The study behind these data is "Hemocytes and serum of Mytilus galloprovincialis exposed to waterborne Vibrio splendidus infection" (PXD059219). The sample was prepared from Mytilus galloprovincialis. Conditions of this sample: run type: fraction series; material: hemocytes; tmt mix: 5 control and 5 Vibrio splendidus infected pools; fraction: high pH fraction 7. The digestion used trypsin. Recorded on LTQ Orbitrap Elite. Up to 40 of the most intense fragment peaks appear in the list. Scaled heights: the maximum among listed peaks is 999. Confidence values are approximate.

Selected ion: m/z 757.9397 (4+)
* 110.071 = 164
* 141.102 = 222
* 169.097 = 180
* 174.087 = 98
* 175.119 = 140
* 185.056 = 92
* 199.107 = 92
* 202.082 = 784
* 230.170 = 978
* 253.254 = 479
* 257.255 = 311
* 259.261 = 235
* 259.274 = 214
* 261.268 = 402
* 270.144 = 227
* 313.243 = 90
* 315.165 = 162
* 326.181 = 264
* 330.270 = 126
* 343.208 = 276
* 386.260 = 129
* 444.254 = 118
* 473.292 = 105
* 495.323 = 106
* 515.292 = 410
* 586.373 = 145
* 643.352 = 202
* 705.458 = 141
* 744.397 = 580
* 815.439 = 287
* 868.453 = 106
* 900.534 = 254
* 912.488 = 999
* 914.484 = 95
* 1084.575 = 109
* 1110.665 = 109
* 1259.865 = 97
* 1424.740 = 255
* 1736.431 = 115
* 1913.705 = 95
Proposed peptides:
#1 SNILDK[TMT6plex]PIHK[TMT6plex]PTAAATPATQATPAR	99%
Modified residues: a TMT 6/10/11-plex tag on K6 and a TMT 6/10/11-plex tag on K10 | Intensity explained: 75% | Backbone bonds with an ion: 14 of 24 | Species: Mytilus galloprovincialis
Marked peaks:
imm. H: 110.07
internal-PA-CO: 141.10
internal-PA: 169.10
a2: 174.09
y1: 175.12
b2-NH3: 185.06
internal-PT: 199.11
b2: 202.08
cleaved tag: 230.17
internal-PTA: 270.14
b3: 315.17
y3-NH3: 326.18
y3: 343.21
y4: 444.25
internal-DK[TMT6plex]: 473.29
internal-HK[TMT6plex]: 495.32
y5: 515.29
internal-LDK[TMT6plex]: 586.37
y6: 643.35
internal-K[TMT6plex]PIH: 705.46
y7: 744.40
y8: 815.44
b6: 900.53
y9: 912.49
y11: 1084.58
b8: 1110.67
y15: 1424.74